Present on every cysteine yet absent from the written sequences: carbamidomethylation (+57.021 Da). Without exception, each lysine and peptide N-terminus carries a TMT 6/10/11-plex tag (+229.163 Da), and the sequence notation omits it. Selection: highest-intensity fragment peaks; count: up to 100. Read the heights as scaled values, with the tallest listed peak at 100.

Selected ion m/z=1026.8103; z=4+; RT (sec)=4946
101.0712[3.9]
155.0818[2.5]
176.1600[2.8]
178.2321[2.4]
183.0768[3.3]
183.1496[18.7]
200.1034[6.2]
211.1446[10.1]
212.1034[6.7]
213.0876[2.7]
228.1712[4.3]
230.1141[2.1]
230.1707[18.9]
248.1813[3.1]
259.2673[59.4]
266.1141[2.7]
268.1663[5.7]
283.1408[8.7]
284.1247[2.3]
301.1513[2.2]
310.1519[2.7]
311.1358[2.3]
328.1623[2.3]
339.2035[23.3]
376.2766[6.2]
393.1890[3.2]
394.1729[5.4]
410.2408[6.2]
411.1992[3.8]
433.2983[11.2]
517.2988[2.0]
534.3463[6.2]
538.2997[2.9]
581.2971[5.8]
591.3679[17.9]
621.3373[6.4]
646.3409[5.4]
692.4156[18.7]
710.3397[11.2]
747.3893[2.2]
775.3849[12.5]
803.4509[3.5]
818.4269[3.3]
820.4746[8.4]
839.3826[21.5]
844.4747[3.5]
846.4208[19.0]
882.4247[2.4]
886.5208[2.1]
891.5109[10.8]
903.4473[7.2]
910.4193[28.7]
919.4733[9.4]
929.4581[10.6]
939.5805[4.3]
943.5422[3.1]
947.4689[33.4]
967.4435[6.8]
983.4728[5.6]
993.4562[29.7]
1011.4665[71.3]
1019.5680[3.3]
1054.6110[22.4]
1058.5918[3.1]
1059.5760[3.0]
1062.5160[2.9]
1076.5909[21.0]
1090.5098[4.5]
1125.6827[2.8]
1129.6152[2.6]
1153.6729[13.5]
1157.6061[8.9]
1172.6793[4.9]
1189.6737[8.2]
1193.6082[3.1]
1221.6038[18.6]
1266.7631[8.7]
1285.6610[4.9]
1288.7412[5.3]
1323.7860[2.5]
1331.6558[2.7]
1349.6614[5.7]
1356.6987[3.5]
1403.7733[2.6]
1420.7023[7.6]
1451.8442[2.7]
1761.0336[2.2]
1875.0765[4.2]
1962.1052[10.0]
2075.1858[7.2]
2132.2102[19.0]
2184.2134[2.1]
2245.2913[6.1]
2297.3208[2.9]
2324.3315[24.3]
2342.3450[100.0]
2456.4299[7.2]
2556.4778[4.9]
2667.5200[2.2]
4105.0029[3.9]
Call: M[+15.9949]GFEEATPIQAQTIPLGLSNKDVIGQAQTGTGK, firm, 99%
Elemental formula: C171[13C]12H302N43[15N]3O57S | Theoretical neutral mass: 4103.2181 Da | Protein: DEAD-box ATP-dependent RNA helicase CshA (cshA, P96614) | Residues: 21-53 | Observed mass: 4103.212 Da | Order taken from the database: M1-F3, P8-I9, T13-I14
Peaks accounted for: y1 376.2766, y2 433.2983, y3 534.3463, y4 591.3679, y5 692.4156, y6 820.4746, y7 891.5109, y8 1019.5680, y9 1076.5909, y10 1189.6737, y11 1288.7412, y12 1403.7733, y13 1761.0336, y14 1875.0765, y15 1962.1052, y16 2075.1858, y17 2132.2102, y18 2245.2913, y19 2342.3450, y21 2556.4778, b3 581.2971, b4 710.3397, b5 839.3826, b6 910.4193, b7 1011.4665, b9 1221.6038, b10 1349.6614, b11 1420.7023, y6-NH3 803.4509, y19-H2O 2324.3315, y22-NH3 2667.5200, b3-CH4SO 517.2988, b4-CH4SO 646.3409, b5-CH4SO 775.3849, b6-CH4SO 846.4208, b7-CH4SO 947.4689, b7-H2O 993.4562, b8-H2O 1090.5098, b9-CH4SO 1157.6061, b10-CH4SO 1285.6610, b10-H2O 1331.6558, b11-CH4SO 1356.6987, a6 882.4247, a7 983.4728, a9 1193.6082, internal PI-CO 183.1496, internal QA 200.1034, internal PI 211.1446, internal QT-H2O 212.1034, internal QT 230.1141, internal PLG 268.1663, internal AQT-H2O 283.1408, internal AQT 301.1513, internal QAQ 328.1623, internal PIQ 339.2035, internal PIQA 410.2408, internal PIQAQ 538.2997, Q immonium 101.0712, whole tag 230.1707

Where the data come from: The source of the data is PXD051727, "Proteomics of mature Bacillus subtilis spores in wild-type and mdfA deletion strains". The sample is from Bacillus subtilis PY79. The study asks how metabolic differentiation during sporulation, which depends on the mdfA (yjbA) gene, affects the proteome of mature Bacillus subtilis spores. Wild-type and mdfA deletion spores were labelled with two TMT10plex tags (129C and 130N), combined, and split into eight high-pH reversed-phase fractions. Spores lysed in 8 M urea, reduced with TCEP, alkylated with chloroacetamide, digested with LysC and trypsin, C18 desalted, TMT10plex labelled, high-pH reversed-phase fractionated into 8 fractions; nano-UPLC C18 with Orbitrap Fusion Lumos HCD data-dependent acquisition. The proteins were cleaved with trypsin.